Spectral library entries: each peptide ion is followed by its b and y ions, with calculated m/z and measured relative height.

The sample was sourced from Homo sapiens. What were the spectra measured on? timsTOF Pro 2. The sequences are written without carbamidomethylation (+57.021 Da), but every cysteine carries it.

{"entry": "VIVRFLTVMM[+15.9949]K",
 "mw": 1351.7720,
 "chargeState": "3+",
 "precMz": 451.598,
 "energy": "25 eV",
 "peaks": [[294.148,29,"y2+"],[425.189,54,"y3+"],[521.283,35,"y8++"],[570.817,34,"y9++"],[615.398,40,"b5+"],[625.305,49,"y5+"],[627.359,100,"y10++"],[728.482,37,"b6+"],[738.389,41,"y6+"],[829.529,33,"b7+"]]}

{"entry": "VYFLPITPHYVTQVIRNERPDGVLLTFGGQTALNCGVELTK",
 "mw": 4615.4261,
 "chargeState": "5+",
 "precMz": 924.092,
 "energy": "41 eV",
 "peaks": [[263.139,45,"b2+"],[361.245,23,"y3+"],[410.207,69,"b3+"],[490.287,89,"y4+"],[517.271,43,"y9++"],[523.292,40,"b4+"],[552.790,29,"y10++"],[589.356,43,"y5+"],[603.313,37,"y11++"],[616.329,31,"b10++"],[620.344,23,"b5+"],[646.377,48,"y6+"],[667.343,37,"y12++"],[695.853,27,"y13++"],[806.408,64,"y7+"],[834.476,35,"b7+"],[920.451,100,"y8+"],[1021.565,49,"b17++"],[1033.535,46,"y9+"],[1068.588,10,"b9+"],[1104.572,38,"y10+"],[1164.137,29,"b19++"],[1205.620,27,"y11+"],[1298.687,29,"b22++"],[1333.678,7,"y12+"],[1511.829,36,"b26++"],[1643.864,21,"y30++"]]}

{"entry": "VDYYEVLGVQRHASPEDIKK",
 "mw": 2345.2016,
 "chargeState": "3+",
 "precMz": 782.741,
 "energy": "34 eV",
 "peaks": [[378.166,89,"b3+"],[388.292,62,"y3+"],[444.245,100,"y8++"],[590.825,56,"y10++"],[654.855,53,"y11++"],[661.841,62,"b11++"],[670.272,71,"b5+"],[704.389,52,"y12++"],[729.414,30,"y6+"],[732.900,54,"y13++"],[769.340,72,"b6+"],[789.442,71,"y14++"],[809.405,64,"b14++"],[816.446,80,"y7+"],[838.976,78,"y15++"],[882.424,37,"b7+"],[887.483,75,"y8+"],[903.497,71,"y16++"],[922.452,48,"b16++"],[939.446,45,"b8+"],[979.966,72,"b17++"],[985.029,66,"y17++"],[1036.508,28,"b18++"],[1066.560,66,"y18++"],[1100.555,18,"b19++"],[1124.074,51,"y19++"],[1180.643,49,"y10+"]]}

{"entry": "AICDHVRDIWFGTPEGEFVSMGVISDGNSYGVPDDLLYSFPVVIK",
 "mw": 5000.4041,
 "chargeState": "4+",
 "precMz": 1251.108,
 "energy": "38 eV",
 "peaks": [[359.265,79,"y3+"],[458.334,28,"y4+"],[555.386,83,"y5+"],[633.806,49,"b10++"],[702.455,71,"y6+"],[753.416,66,"y13++"],[789.487,26,"y7+"],[802.950,31,"y14++"],[831.461,73,"y15++"],[912.993,98,"y16++"],[952.550,79,"y8+"],[1065.634,65,"y9+"],[1065.989,97,"b18++"],[1080.526,45,"b9+"],[1115.523,100,"b19++"],[1505.825,93,"y13+"]]}

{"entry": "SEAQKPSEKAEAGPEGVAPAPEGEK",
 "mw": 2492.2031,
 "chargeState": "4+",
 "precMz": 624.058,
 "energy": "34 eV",
 "peaks": [[364.185,66,"y7++"],[399.703,43,"y8++"],[416.178,27,"b4+"],[542.269,19,"y11++"],[559.272,42,"y5+"],[630.309,28,"y6+"],[657.320,100,"b13++"],[727.362,45,"y7+"],[770.368,56,"b15++"],[798.399,36,"y8+"],[798.879,52,"b16++"],[848.413,41,"b17++"]]}

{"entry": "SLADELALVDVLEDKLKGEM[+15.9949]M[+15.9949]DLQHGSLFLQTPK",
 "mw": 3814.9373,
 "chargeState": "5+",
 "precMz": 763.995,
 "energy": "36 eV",
 "peaks": [[244.166,74,"y2+"],[272.160,21,"b3+"],[345.213,86,"y3+"],[473.272,51,"y4+"],[516.230,35,"b5+"],[629.314,88,"b6+"],[684.885,60,"y12++"],[700.351,32,"b7+"],[733.424,45,"y6+"],[742.399,100,"y13++"],[813.435,57,"b8+"],[815.917,7,"y14++"],[912.504,51,"b9+"],[933.540,33,"y8+"],[955.528,48,"b18++"],[982.466,6,"y17++"],[990.562,47,"y9+"],[1046.514,23,"y18++"],[1127.621,25,"y10+"],[1255.679,6,"y11+"],[1345.680,47,"y23++"]]}

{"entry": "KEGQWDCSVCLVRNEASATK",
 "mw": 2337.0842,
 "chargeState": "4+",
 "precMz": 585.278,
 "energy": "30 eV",
 "peaks": [[248.160,24,"y2+"],[315.156,13,"b5++"],[315.166,13,"b3+"],[319.198,19,"y3+"],[372.669,22,"b6++"],[406.230,12,"y4+"],[438.730,24,"y8++"],[443.225,30,"b4+"],[452.685,25,"b7++"],[488.265,28,"y9++"],[544.807,25,"y10++"],[624.822,100,"y11++"],[629.304,39,"b5+"],[674.356,64,"y12++"],[717.872,82,"y13++"],[720.352,16,"y7+"],[744.331,39,"b6+"],[797.887,37,"y14++"],[855.401,23,"y15++"],[876.453,11,"y8+"],[904.362,17,"b7+"],[948.441,23,"y16++"],[975.522,12,"y9+"],[991.394,26,"b8+"],[1090.462,4,"b9+"],[1248.636,4,"y11+"],[1347.705,12,"y12+"]]}

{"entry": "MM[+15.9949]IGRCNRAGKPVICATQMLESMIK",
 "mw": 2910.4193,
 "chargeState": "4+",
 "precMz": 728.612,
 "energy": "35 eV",
 "peaks": [[391.237,72,"y3+"],[518.236,100,"b8++"],[540.775,87,"y9++"],[607.312,6,"y5+"],[646.313,95,"b11++"],[656.309,56,"y11++"],[712.851,53,"y12++"],[720.396,39,"y6+"],[744.373,63,"b13++"],[800.915,56,"b14++"],[851.437,15,"y7+"],[903.470,49,"y16++"],[916.449,46,"b16++"],[966.973,60,"b17++"],[979.495,69,"y8+"],[1035.464,28,"b8+"],[1074.060,33,"y19++"],[1080.543,15,"y9+"],[1096.523,34,"b19++"],[1106.502,22,"b9+"],[1151.580,15,"y10+"],[1261.102,88,"b22++"],[1311.611,6,"y11+"]]}

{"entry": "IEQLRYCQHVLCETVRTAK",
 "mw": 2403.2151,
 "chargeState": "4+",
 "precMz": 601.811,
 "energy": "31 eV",
 "peaks": [[243.134,37,"b2+"],[371.193,30,"b3+"],[475.299,43,"y4+"],[482.748,62,"y8++"],[539.290,60,"y9++"],[574.367,25,"y5+"],[588.824,100,"y10++"],[614.798,34,"b9++"],[640.378,55,"b5+"],[657.353,47,"y11++"],[664.332,57,"b10++"],[675.415,40,"y6+"],[721.383,65,"y12++"],[801.398,17,"y13++"],[804.457,4,"y7+"],[865.411,31,"b13++"],[963.472,24,"b7+"],[964.488,37,"y8+"],[965.469,29,"b15++"],[1077.572,39,"y9+"],[1091.530,18,"b8+"]]}

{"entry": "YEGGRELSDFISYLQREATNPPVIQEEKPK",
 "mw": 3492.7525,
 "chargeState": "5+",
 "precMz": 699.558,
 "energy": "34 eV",
 "peaks": [[293.113,71,"b2+"],[436.248,86,"y7++"],[501.303,41,"y4+"],[504.225,66,"b9++"],[534.308,87,"y9++"],[563.257,65,"b5+"],[577.759,78,"b10++"],[582.835,100,"y10++"],[630.346,50,"y5+"],[639.856,49,"y11++"],[692.300,6,"b6+"],[758.404,56,"y6+"],[805.384,45,"b7+"],[871.488,47,"y7+"],[892.416,30,"b8+"],[932.500,28,"y16++"],[970.557,36,"y8+"],[989.042,42,"y17++"],[1007.443,53,"b9+"],[1058.011,54,"b18++"],[1067.609,40,"y9+"],[1114.089,66,"y19++"],[1154.511,5,"b10+"],[1164.662,36,"y10+"],[1170.632,53,"y20++"],[1267.595,26,"b11+"],[1278.705,43,"y11+"]]}

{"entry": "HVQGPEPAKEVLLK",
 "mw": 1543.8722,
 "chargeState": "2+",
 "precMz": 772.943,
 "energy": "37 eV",
 "peaks": [[260.197,62,"y2+"],[365.193,100,"b3+"],[422.215,61,"b4+"],[729.487,67,"y6+"],[745.363,76,"b7+"],[897.577,36,"y8+"],[944.495,18,"b9+"],[1172.606,54,"b11+"],[1180.694,85,"y11+"],[1285.690,9,"b12+"],[1308.752,23,"y12+"],[1398.774,70,"b13+"]]}

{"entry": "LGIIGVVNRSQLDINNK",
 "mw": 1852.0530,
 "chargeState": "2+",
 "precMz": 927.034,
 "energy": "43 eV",
 "peaks": [[284.197,100,"b3+"],[375.199,84,"y3+"],[397.281,70,"b4+"],[454.302,92,"b5+"],[488.283,48,"y4+"],[603.310,54,"y5+"],[716.394,90,"y6+"],[844.452,27,"y7+"],[922.583,34,"b9+"],[1137.674,49,"b11+"],[1201.628,27,"y10+"],[1300.697,14,"y11+"],[1365.785,48,"b13+"]]}

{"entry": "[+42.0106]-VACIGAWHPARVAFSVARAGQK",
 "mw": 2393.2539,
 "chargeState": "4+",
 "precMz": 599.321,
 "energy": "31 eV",
 "peaks": [[408.738,22,"y8++"],[630.368,26,"y6+"],[716.369,17,"b13++"],[729.420,80,"y14++"],[729.437,100,"y7+"],[797.950,20,"y15++"],[816.469,14,"y8+"],[890.990,23,"y16++"],[955.019,15,"y18++"],[963.537,20,"y9+"],[1011.561,15,"y19++"],[1034.574,12,"y10+"]]}

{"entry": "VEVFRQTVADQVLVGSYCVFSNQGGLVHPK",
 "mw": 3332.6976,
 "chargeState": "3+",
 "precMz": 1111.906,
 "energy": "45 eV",
 "peaks": [[244.166,62,"y2+"],[381.224,35,"y3+"],[515.788,67,"b9++"],[637.330,58,"b11++"],[650.398,48,"y6+"],[707.420,72,"y7+"],[835.478,28,"y8+"],[924.957,100,"y17++"],[949.521,44,"y9+"],[959.531,22,"b8+"],[1026.515,45,"b18++"],[1095.062,64,"y20++"],[1183.622,23,"y11+"],[1314.150,50,"b23++"],[1372.722,52,"b12+"],[1442.721,16,"y13+"],[1477.247,40,"b27++"],[1641.896,28,"b15+"]]}